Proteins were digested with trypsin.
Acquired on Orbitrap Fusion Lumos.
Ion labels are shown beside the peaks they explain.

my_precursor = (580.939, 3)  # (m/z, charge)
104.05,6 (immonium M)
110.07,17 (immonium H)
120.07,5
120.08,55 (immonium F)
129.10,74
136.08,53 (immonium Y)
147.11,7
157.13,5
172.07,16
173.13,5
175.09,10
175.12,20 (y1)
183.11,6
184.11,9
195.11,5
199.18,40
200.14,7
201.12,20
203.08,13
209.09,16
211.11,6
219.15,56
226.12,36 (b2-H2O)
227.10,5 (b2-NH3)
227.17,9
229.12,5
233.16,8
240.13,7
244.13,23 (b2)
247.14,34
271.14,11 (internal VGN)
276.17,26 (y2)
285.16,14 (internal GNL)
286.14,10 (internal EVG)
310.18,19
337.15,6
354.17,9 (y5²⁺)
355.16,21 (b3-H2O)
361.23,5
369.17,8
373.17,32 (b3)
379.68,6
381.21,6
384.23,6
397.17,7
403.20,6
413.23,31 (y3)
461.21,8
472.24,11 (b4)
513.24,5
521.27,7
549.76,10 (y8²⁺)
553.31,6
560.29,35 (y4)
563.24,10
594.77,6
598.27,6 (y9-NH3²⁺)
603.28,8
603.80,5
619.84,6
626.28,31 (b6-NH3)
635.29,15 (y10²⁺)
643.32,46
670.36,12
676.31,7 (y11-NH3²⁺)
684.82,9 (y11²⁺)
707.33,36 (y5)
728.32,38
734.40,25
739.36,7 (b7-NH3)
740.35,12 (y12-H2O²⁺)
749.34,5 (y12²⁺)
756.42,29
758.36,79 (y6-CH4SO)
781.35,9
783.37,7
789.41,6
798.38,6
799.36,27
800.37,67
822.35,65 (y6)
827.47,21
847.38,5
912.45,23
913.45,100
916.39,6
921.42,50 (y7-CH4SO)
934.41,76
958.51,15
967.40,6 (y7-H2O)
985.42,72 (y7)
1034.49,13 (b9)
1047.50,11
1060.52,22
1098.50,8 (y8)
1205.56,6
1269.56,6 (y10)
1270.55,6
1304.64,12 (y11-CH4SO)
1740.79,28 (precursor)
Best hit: DKEVGNLYDM[+15.9949]FHTR, probability 99%
Mods: oxidation on M10
Matched intensity: 46%
Bond coverage: 11 of 13
Residues the ladder does not order: D1-K2, G5-N6